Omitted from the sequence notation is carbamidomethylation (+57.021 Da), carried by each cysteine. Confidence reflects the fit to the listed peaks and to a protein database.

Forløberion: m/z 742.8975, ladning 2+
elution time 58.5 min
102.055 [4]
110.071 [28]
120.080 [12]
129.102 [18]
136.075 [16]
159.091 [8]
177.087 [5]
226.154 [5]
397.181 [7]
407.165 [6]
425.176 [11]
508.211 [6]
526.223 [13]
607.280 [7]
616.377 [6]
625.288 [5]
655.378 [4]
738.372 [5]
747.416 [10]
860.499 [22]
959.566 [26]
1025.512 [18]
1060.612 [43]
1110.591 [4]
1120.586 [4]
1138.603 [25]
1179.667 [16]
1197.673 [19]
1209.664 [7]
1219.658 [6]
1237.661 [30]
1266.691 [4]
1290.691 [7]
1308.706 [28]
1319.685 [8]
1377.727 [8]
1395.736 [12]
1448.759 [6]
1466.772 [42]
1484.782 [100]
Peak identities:
immonium H: 110.071
y2: 177.087
a4: 397.181
b4-H2O: 407.165
b4: 425.176
b5-H2O: 508.211
b5: 526.223
b6-H2O: 607.280
y6: 616.377
b6: 625.288
b7: 738.372
y7: 747.416
y8: 860.499
y9: 959.566
b9: 1025.512
y10: 1060.612
b10-H2O: 1120.586
b10: 1138.603
y11-H2O: 1179.667
y11: 1197.673
b11-H2O: 1219.658
b11: 1237.661
y12-H2O: 1266.691
b12-H2O: 1290.691
b12: 1308.706
b13-H2O: 1377.727
b13: 1395.736
prec: 1484.782
Matches:
1) [+42.0106]-ASSHTVLMRLVASA: confident
Mass error: -0.8 ppm; Backbone bonds with an ion: 11 of 13; Protein's organism: Mus musculus; Precursor neutral mass: 1483.780 Da

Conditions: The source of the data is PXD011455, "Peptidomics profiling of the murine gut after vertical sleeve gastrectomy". The sample was prepared from Mus musculus. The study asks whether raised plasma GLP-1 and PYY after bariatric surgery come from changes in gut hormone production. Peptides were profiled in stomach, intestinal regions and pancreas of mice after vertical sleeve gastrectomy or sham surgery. The sample: extract: 80% acetonitrile supernatant, HLB solid phase extraction, reduced and alkylated peptides. Sample preparation did not include digestion with a protease. Acquisition instrument: Q Exactive.